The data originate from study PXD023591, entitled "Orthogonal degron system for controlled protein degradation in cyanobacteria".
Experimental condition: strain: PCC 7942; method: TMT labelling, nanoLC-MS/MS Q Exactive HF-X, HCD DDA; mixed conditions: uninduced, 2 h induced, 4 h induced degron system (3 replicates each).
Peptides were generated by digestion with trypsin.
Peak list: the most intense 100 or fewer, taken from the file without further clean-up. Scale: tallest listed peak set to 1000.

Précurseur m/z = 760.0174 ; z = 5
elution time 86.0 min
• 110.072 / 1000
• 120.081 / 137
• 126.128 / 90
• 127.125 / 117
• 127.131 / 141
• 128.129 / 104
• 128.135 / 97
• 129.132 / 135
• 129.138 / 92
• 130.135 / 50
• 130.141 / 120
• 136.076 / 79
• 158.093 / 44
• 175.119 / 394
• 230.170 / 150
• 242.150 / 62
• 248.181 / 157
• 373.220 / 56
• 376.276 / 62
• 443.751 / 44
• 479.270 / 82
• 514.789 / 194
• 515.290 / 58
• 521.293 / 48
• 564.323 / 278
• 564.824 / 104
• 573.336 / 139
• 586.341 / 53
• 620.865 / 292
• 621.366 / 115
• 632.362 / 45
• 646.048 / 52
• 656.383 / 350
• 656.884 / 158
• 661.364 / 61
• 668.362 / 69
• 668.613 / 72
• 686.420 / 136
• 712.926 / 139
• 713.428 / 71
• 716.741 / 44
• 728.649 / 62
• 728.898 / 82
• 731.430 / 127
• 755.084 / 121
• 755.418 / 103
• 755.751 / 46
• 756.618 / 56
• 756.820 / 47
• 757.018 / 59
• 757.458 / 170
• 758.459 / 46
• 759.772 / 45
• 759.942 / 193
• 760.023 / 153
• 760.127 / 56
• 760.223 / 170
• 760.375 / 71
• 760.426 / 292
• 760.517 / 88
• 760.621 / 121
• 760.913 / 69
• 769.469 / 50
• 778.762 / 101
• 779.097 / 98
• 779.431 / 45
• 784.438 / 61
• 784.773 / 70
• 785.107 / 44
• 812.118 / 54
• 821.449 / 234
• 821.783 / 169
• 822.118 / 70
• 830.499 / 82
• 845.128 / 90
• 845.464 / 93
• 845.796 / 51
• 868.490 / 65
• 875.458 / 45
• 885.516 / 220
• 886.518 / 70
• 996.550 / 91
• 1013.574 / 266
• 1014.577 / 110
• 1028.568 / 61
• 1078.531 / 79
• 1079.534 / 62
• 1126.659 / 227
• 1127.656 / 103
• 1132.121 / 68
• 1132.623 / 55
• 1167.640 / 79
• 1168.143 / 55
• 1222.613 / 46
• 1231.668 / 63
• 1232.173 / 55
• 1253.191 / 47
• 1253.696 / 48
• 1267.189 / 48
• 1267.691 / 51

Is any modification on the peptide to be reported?
Yes, namely a TMT 6/10/11-plex tag on the N-terminus.

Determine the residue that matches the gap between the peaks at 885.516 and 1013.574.
The gap is 128.058, which matches glutamine (Q), residue mass 128.059.

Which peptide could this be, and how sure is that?
[+229.1629]-AREQTAAAVLALLQNRPDDAQAHLQQALGLLDR
Posterior probability: 0.99
Also possible: none in contention

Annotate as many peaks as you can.
175.119  y1 +R
573.336  y5
686.420  y6 +L
757.458  y7 +A
885.516  y8 +Q
1013.574  y9 +Q
1126.659  y10 +L
632.362  y11^2 +H
443.751  b6^2
479.270  b7^2 +A
1028.568  b8 +A
514.789  b8^2
564.323  b9^2 +V
620.865  b10^2 +L
656.383  b11^2 +A
712.926  b12^2 +L
769.469  b13^2 +L
646.048  b16^3 +QNR
716.741  b18^3 +PD
1132.121  b19^2 +D
755.084  b19^3
1167.640  b20^2 +A
778.762  b20^3
1231.668  b21^2 +Q
821.449  b21^3
1267.189  b22^2 +A
845.128  b22^3
158.093  y1-NH3
996.550  y9-NH3
868.490  b6-H2O
756.618  p-NH3^5
760.023  p^5
242.150  internal LQ
110.072  imm. H
230.170  whole tag
126.128  reporter
127.125  reporter
127.131  reporter
128.129  reporter
128.135  reporter
129.132  reporter
129.138  reporter
130.135  reporter
130.141  reporter
515.290  b8^2 13C
564.824  b9^2 13C
621.366  b10^2 13C
656.884  b11^2 13C
713.428  b12^2 13C
755.418  b19^3 13C
755.751  b19^3 13C2
756.820  p-NH3^5 13C
757.018  p-NH3^5 13C2
758.459  y7 13C
760.223  p^5 13C
760.426  p^5 13C2
760.621  p^5 13C3
779.097  b20^3 13C
779.431  b20^3 13C2
821.783  b21^3 13C
822.118  b21^3 13C2
845.464  b22^3 13C
845.796  b22^3 13C2
886.518  y8 13C
1014.577  y9 13C
1127.656  y10 13C
1132.623  b19^2 13C
1168.143  b20^2 13C
1232.173  b21^2 13C
1267.691  b22^2 13C

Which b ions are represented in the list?
b6, b7, b8, b9, b10, b11, b12, b13, b16, b18, b19, b20, b21 and b22.

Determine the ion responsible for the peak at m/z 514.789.
The peak at m/z 514.789 is b8^2: the first 8 residues (AREQTAAA), charge 2+.